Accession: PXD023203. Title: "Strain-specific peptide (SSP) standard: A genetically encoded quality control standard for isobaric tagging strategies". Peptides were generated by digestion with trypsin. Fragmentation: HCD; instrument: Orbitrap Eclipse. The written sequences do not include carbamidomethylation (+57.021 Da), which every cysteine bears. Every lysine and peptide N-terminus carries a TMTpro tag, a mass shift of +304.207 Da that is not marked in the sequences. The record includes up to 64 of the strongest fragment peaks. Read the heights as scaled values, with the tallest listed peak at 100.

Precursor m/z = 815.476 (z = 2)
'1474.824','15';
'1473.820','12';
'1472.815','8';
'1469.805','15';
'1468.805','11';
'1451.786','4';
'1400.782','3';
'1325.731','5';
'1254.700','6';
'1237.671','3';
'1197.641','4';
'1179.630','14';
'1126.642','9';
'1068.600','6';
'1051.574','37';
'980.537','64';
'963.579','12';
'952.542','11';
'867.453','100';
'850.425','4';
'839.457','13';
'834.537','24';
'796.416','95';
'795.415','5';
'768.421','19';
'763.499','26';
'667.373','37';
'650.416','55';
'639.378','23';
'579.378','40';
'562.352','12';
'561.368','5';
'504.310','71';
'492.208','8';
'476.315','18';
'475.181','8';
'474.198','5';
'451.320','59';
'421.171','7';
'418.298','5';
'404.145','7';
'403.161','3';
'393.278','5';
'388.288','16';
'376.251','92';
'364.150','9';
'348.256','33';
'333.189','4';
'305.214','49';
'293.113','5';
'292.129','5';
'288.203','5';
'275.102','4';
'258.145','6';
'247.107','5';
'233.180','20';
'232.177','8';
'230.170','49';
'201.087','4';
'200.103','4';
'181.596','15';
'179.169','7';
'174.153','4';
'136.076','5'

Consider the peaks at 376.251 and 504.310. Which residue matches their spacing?
Spacing 128.059 -> glutamine (Q), residue mass 128.059.

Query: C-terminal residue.
K, lysine.

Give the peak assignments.
867.453 b5, 796.416 b4, 376.251 b1, 504.310 b2, 980.537 b6, 451.320 y1, 650.416 y3, 305.214 cleaved tag, 579.378 y2, 1051.574 b7, 667.373 b3, 348.256 a1, 763.499 y4, 834.537 y5, 639.378 a3, 768.421 a4, 476.315 a2, 1179.630 b8, 839.457 a5, 562.352 y2-NH3, 963.579 y6, 952.542 a6, 1126.642 y7, 364.150 internal YEA, 492.208 internal QYEA, 421.171 internal QYE, 1254.700 y8, 293.113 internal YE, 561.368 y2-H2O, 136.076 imm(Y), 292.129 internal QY, 201.087 internal EA, 275.102 internal YE-H2O, 200.103 internal AQ, 850.425 b5-NH3, 1237.671 y8-NH3, 403.161 internal QYE-H2O

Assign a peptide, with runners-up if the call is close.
{"AQYEALAQK": 0.99}

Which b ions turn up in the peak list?
b1, b2, b3, b4, b5, b6, b7 and b8.

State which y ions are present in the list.
y1, y2, y3, y4, y5, y6, y7 and y8.

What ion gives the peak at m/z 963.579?
The identity of the m/z 963.579 peak is y6: the last 6 residues (EALAQK), charge 1+.